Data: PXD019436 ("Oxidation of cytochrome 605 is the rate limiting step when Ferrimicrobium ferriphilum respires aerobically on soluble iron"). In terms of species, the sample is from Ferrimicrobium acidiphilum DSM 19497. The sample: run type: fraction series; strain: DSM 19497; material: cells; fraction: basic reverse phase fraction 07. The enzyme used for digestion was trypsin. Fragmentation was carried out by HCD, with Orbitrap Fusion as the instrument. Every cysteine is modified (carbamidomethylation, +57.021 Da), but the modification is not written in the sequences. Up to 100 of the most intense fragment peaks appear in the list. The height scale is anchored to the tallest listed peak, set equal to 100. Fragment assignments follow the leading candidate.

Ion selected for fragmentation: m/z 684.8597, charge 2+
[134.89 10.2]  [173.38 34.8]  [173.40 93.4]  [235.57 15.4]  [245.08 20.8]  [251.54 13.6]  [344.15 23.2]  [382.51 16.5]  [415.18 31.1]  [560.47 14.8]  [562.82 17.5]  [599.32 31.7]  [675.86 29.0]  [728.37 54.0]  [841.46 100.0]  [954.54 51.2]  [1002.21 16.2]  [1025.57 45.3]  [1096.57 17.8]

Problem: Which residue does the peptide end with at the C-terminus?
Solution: That is arginine (R).

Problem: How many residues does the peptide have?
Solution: 12 residues in total.

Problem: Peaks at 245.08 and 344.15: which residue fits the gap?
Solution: The gap amounts to 99.07; the matching residue is valine (V) at residue mass 99.07.

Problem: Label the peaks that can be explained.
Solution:
m/z 599.32: y5
m/z 728.37: y6
m/z 841.46: y7
m/z 954.54: y8
m/z 1025.57: y9
m/z 562.82: y10++
m/z 245.08: b2
m/z 344.15: b3
m/z 415.18: b4
m/z 675.86: precursor-H2O++

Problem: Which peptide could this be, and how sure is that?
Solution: EDVALLESLHSR
Confidence: firm, 99%
Alternative assignments: none

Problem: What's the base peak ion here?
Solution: m/z 841.46 is due to y7, that is, the last 7 residues (LESLHSR), charge 1+.